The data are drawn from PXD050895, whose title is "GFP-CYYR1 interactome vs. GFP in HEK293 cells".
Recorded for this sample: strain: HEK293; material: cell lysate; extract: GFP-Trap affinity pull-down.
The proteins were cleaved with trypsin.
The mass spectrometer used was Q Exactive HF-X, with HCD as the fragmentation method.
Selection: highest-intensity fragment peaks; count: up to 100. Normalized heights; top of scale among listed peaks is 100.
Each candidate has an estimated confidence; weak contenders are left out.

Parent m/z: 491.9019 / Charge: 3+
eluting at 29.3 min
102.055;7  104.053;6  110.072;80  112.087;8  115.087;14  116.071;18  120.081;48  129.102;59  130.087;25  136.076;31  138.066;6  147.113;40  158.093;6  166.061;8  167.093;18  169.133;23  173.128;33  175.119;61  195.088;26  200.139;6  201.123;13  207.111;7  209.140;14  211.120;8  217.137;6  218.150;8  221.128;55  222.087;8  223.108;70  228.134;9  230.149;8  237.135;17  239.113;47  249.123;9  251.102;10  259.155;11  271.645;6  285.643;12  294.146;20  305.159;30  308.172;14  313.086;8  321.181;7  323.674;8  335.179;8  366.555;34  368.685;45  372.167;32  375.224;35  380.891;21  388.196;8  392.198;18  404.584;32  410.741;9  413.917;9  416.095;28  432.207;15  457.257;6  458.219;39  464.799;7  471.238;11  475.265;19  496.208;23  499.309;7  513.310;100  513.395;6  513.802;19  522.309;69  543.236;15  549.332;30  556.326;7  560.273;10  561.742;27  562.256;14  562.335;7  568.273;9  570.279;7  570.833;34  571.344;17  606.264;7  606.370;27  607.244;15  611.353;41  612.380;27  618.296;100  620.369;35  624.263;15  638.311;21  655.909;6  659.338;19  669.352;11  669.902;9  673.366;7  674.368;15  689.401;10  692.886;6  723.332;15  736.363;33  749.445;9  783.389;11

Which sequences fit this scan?
#1 THLMSEEEWRR 0.99

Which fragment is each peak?
618.296 -> y9++ | 110.072 -> imm H | 175.119 -> y1 | 239.113 -> b2 | 458.219 -> y10+++ | 285.643 -> b5++ | 259.155 -> y3++ | 388.196 -> y5++ | 323.674 -> y4++ | 211.120 -> a2 | 112.087 -> imm R-NH3 | 570.279 -> b5 | 102.055 -> imm E | 158.093 -> y1-NH3 | 104.053 -> imm M